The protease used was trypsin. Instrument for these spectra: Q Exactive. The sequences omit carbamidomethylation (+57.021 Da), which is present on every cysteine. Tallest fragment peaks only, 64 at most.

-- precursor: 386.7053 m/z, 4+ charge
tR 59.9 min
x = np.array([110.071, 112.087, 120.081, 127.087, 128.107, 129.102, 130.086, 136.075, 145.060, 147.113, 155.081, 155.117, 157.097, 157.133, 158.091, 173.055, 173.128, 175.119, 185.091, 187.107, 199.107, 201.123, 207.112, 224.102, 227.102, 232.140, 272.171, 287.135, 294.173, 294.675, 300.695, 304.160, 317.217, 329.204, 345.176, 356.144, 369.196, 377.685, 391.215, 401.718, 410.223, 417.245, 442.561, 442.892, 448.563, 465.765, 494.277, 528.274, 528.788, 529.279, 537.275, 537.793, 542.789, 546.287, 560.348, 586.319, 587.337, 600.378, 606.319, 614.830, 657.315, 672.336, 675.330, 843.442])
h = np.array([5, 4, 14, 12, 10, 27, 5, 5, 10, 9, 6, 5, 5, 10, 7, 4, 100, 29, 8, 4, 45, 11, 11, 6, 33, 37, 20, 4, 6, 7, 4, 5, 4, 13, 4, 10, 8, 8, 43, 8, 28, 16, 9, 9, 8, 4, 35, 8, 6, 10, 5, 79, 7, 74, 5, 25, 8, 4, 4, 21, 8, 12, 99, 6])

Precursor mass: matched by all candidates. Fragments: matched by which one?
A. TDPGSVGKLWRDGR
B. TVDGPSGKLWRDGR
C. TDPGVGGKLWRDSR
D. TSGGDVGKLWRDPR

Selected: B, TVDGPSGKLWRDGR.

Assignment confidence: very strong
Ions assigned: 112.087 = immonium R-NH3, 127.087 = internal-GP-CO, 145.060 = internal-SG, 155.081 = internal-GP, 157.097 = internal-PS-CO, 158.091 = y1-NH3+, 173.055 = internal-DG, 173.128 = a2+, 175.119 = y1+, 185.091 = internal-PS, 201.123 = b2+, 232.140 = y2+, 345.176 = y5++, 391.215 = y10+++, 401.718 = y6++, 410.223 = y11+++, 448.563 = y12+++, 465.765 = y7++, 494.277 = y8++, 528.788 = y9-H2O++, 529.279 = y9-NH3++, 537.793 = y9++, 586.319 = y10++, 606.319 = y11-NH3++, 614.830 = y11++, 672.336 = y12++